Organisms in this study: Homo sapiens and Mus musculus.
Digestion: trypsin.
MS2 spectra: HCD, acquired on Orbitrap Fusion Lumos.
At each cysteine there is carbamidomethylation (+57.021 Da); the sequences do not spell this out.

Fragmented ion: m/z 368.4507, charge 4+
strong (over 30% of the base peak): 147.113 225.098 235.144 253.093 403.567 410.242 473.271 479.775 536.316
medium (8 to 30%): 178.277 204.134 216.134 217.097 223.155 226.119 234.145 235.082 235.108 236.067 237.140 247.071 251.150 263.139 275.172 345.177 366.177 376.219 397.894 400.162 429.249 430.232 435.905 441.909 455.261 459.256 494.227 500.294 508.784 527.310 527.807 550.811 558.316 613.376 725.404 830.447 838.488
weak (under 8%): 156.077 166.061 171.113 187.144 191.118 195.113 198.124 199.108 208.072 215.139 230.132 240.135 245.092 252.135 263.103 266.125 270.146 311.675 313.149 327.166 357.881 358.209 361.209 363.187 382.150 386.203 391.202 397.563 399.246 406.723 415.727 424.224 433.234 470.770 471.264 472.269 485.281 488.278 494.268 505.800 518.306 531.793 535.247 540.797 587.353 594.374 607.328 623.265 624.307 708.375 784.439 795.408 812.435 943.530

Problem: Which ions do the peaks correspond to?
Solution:
ion	m/z
y1	147.113
y2	234.145
y4	459.256
y4²⁺	230.132
y5	587.353
y7²⁺	429.249
y8²⁺	479.775
y9²⁺	536.316
y9³⁺	357.881
y10³⁺	403.567
y11³⁺	441.909
b2	263.103
b3	400.162
y2-H2O	216.134
y3-NH3	345.177
y8-H2O²⁺	470.770
y8-NH3²⁺	471.264
y9-H2O²⁺	527.310
y9-NH3²⁺	527.807
b2-H2O	245.092
b3-H2O	382.150
a2	235.108
int(PQS)	313.149
int(DHL)	366.177
int(NRK)	399.246
int(LTNR)	485.281
int(TNRK)	500.294

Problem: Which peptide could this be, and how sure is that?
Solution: FDHLTNRKPQSK, probability 99%

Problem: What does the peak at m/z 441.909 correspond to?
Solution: m/z 441.909 is due to y11³⁺, that is, the last 11 residues (DHLTNRKPQSK), charge 3+.

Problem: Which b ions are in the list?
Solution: b2 and b3.

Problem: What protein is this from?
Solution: Protein FAM83D (FAM83D, Q9H4H8, Homo sapiens), residues 311 to 322.